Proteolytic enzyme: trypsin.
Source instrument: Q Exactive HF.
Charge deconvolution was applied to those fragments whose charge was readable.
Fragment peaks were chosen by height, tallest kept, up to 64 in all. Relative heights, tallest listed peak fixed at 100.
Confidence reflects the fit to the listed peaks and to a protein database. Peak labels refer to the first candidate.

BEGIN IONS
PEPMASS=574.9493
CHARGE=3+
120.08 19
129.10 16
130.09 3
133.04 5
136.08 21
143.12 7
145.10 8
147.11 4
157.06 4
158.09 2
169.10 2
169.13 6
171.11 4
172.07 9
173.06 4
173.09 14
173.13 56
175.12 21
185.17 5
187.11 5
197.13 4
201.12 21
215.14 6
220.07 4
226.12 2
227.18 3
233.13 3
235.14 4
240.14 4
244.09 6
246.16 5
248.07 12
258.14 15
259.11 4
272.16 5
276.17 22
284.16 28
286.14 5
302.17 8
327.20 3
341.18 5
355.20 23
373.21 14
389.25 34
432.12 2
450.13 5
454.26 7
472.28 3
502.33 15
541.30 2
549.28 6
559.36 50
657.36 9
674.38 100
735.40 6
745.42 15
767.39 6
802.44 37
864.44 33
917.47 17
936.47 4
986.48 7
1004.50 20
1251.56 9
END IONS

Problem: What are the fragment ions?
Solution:
mz,ion
175.12,y1
276.17,y2
389.25,y3
502.33,y4
559.36,y5
674.38,y6
745.42,y7
802.44,y8
917.47,y9
1004.50,y10
1251.56,y12
201.12,b2
302.17,b3
373.21,b4
472.28,b5
158.09,y1-NH3
657.36,y6-NH3
986.48,y10-H2O
284.16,b3-H2O
355.20,b4-H2O
454.26,b5-H2O
541.30,b6-H2O
173.13,a2
143.12,internal AV-CO
145.10,internal TA-CO
169.10,internal VS-H2O
171.11,internal AV
173.06,internal DG
173.09,internal TA
187.11,internal VS
197.13,internal LT-H2O
215.14,internal LT
220.07,internal SC[+57.0215]-CO
227.18,internal LI
244.09,internal DGA
248.07,internal SC[+57.0215]
272.16,internal TAV
286.14,internal N[+0.9840]GL
450.13,internal SC[+57.0215]SD
133.04,imm(C(cam))

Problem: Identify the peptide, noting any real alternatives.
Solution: SLTAVSC[+57.0215]SDGAN[+0.9840]GLITR (prob. 99%)

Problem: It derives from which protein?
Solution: SnodProt1 (BJF96_g8681, A0A2J8F2T3), residues 33 to 49.